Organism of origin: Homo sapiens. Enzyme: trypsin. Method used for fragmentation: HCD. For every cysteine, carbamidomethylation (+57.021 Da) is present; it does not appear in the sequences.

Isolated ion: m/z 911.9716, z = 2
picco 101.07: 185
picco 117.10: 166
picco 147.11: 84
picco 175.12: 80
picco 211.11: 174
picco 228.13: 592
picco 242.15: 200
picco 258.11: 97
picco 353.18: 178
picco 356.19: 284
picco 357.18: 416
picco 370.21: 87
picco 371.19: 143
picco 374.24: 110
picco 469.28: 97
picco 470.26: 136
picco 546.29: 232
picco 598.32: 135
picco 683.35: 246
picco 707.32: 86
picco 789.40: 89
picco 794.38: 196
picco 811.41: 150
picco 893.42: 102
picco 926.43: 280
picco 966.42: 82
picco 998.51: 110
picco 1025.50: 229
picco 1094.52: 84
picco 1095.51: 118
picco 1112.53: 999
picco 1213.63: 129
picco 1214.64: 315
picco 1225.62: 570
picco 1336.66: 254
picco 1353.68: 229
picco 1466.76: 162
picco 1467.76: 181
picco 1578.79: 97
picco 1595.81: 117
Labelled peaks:
101.07: imm. Q
147.11: y1
211.11: b2-NH3
228.13: b2
242.15: internal-LQ
258.11: internal-QQ(deam)
357.18: b3
371.19: internal-QQ(deam)L
374.24: y3
470.26: b4
546.29: y5
598.32: b5
683.35: y6
789.40: y14-H2O++
794.38: y7-NH3
811.41: y7
926.43: y8
1025.50: y9
1094.52: y10-H2O
1095.51: y10-NH3
1112.53: y10
1225.62: y11
1336.66: y12-NH3
1353.68: y12
1466.76: y13
1467.76: y13 isotope
1578.79: y14-NH3
1595.81: y14
Suggested sequence: VQQ(deam)LQISVDQHGDNLK, probability 99%
Modified residues: deamidation on Q3
Elemental formula: C77H127N23O28
Theoretical neutral mass: 1821.9221 Da
Protein match: Keratin, type II cytoskeletal 4 (KRT4, P19013)
Protein positions: 334-349
Species: Homo sapiens
Observed mass: 1821.929 Da
Order taken from the database: V1-Q2, G12-D13, N14-L15